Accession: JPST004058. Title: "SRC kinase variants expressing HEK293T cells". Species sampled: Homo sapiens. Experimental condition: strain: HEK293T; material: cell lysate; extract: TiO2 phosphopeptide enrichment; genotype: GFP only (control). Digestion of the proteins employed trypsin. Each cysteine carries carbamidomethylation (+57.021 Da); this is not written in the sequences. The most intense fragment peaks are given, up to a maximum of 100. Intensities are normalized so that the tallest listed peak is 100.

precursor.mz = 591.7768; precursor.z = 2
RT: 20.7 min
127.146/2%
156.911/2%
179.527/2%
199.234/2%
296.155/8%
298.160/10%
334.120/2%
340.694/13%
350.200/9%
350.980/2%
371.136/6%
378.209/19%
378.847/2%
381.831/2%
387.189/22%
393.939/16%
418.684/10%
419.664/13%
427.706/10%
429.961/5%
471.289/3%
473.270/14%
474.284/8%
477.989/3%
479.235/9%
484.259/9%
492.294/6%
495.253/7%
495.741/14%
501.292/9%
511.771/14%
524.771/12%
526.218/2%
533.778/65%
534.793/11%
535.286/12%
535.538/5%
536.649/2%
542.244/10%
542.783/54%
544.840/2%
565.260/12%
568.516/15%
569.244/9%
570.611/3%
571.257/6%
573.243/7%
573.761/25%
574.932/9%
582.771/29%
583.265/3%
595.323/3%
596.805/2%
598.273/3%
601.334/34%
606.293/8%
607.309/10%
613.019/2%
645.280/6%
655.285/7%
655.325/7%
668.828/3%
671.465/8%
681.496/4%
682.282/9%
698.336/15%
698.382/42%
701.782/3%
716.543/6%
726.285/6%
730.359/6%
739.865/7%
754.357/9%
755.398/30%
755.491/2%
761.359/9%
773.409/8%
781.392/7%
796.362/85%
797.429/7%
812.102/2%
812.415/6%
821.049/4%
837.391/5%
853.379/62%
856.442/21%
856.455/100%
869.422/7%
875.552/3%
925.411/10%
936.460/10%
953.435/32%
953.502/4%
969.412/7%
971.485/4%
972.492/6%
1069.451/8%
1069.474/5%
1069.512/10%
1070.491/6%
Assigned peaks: 371.136 -> y3, 378.209 -> y8-H3PO4++, 387.189 -> b4, 418.684 -> y8-NH3++, 473.270 -> y5-H3PO4, 526.218 -> y10-H2O++, 542.783 -> precursor-H3PO4++, 571.257 -> y5, 582.771 -> precursor-H2O++, 583.265 -> precursor-NH3++, 601.334 -> y6-H3PO4, 682.282 -> y6-NH3, 698.382 -> y7-H3PO4, 755.398 -> y8-H3PO4, 796.362 -> y7, 812.415 -> b8, 853.379 -> y8, 856.455 -> y9-H3PO4, 971.485 -> y10-H3PO4, 1069.451 -> y10
Candidate: LDTGPQSLS[+79.9663]GK (confidence 0.98)
Modifications: phosphorylation on S9
Formula: C46H80N13O21P
Precursor error: +5.2 ppm
Matched intensity: 45%
Source protein: General transcription factor IIF subunit 1 (GTF2F1, P35269)
Position in protein: 425-435
Precursor neutral mass: 1181.539 Da
Order not fixed by the main ion series: D2-T3, P5-Q6, S7-L8, S9-K11